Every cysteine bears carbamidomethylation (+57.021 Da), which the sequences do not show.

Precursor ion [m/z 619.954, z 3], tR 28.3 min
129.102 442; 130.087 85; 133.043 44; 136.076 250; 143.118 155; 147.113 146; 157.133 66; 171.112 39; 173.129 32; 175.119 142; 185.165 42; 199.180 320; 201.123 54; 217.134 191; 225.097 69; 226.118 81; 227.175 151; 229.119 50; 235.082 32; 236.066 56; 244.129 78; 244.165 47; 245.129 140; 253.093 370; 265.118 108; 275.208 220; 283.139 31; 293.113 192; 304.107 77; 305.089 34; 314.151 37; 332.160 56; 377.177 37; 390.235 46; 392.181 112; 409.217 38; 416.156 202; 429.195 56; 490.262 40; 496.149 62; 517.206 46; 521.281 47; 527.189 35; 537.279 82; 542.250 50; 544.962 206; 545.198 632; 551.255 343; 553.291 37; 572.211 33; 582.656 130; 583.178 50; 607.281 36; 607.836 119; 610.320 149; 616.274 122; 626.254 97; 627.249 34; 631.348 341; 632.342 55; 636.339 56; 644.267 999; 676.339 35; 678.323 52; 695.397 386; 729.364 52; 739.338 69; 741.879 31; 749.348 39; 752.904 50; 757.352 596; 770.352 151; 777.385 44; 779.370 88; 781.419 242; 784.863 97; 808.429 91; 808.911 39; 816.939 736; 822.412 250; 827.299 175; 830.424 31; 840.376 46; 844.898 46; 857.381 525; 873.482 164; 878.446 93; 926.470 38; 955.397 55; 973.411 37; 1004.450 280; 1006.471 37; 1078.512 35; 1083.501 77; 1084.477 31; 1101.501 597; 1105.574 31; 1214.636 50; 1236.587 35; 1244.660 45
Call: DHYEVIPFSCGYDKK, secure, 99%
Elemental formula: C84H120N20O26S | Monoisotopic mass: 1856.8403 Da | Bonds covered: 12 of 14 | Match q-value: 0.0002 | Protein: CUB and zona pellucida-like domain-containing protein 1 (PMEA_00024742, A0AAU9XKK1) | Residues: 241-255 | Observed mass: 1856.840 Da | Stretches of unproven order: D1-H2, G11-Y12
Interpreted peaks:
  129.102 y1-H2O
  130.087 y1-NH3
  133.043 imm C(cam)
  136.076 imm Y
  147.113 y1
  201.123 int(EV-CO)
  217.134 int(PF-CO)
  225.097 a2
  229.119 int(EV)
  235.082 b2-H2O
  244.129 int(DK)
  245.129 int(PF)
  253.093 b2
  265.118 int(YE-CO)
  275.208 y2
  293.113 int(YE)
  305.089 int(SCG)
  314.151 int(PFS-H2O)
  332.160 int(PFS)
  390.235 y3
  392.181 int(YEV)
  416.156 b3
  429.195 y7^2
  496.149 int(CGYD)
  517.206 a4
  527.189 b4-H2O
  542.250 y9-H2O^2
  545.198 b4
  551.255 y9^2
  610.320 y5
  616.274 a5
  626.254 b5-H2O
  644.267 b5
  739.338 b6-H2O
  757.352 b6
  770.352 y6
  857.381 y7
  1004.450 y8
  1083.501 y9-H2O
  1084.477 y9-NH3
  1101.501 y9

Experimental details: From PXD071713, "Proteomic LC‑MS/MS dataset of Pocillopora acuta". Sampled organism(s): Pocillopora acuta. Conditions of this sample: material: whole larvae (pool of 10); time: stage 4 settler. Digestion of the proteins employed trypsin. The fragmentation method was HCD, and the measurements were made on Q Exactive HF.